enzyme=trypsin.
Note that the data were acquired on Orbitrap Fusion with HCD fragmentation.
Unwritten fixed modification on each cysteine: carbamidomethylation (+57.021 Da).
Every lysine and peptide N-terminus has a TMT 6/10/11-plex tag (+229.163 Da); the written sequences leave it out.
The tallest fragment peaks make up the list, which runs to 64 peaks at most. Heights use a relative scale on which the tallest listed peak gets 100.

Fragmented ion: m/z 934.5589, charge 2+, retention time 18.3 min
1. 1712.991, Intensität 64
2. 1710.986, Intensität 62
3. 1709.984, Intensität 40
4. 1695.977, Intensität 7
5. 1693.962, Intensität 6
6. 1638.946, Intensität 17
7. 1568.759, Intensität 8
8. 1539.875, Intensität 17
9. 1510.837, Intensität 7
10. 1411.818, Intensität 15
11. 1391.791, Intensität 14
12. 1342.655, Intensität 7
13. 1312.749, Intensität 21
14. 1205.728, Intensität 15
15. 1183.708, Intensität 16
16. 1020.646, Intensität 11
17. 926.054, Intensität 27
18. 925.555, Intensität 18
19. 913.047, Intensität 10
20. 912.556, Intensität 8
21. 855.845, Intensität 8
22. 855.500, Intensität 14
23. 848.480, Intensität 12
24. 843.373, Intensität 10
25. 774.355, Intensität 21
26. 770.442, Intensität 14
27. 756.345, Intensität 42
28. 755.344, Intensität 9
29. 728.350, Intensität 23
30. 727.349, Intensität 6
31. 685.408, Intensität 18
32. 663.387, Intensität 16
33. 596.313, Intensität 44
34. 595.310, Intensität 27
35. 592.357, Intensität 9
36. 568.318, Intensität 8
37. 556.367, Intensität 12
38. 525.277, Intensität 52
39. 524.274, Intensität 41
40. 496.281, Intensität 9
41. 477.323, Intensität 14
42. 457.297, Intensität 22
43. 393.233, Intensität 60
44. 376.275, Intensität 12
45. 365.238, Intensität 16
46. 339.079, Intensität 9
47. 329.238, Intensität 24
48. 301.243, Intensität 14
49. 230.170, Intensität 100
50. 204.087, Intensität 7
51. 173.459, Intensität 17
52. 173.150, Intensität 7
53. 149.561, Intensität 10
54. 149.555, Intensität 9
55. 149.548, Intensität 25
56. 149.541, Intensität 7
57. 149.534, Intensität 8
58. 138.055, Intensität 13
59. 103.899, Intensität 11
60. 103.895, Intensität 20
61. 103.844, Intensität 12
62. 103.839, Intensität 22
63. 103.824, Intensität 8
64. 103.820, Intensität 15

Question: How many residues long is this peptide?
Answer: Peptide length = 10 residues.

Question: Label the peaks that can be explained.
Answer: tag ion = 230.170, p-H2O++ isotope = 926.054, b(1) = 329.238, b(2) = 457.297, y(7) = 1312.749, b(4) = 685.408, p-H2O++ = 925.555, y(9) = 1539.875, y(4) = 663.387, y(6) = 1183.708, y(8) = 1411.818, b(6) = 1205.728, y(2) = 477.323, a(1) = 301.243, b(8) = 1391.791, y(9)++ = 770.442, b(3) = 556.367, y(1) = 376.275, y(5) = 1020.646, y(6)++ = 592.357

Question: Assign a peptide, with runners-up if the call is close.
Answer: VQVEYKGETK (0.99)

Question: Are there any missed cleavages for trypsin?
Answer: Missed cleavage count: 1; located after K6.

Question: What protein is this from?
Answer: Heat shock-related 70 kDa protein 2 (HSPA2, P54652), residues 104 to 113; number of other genes with the same peptide: 1.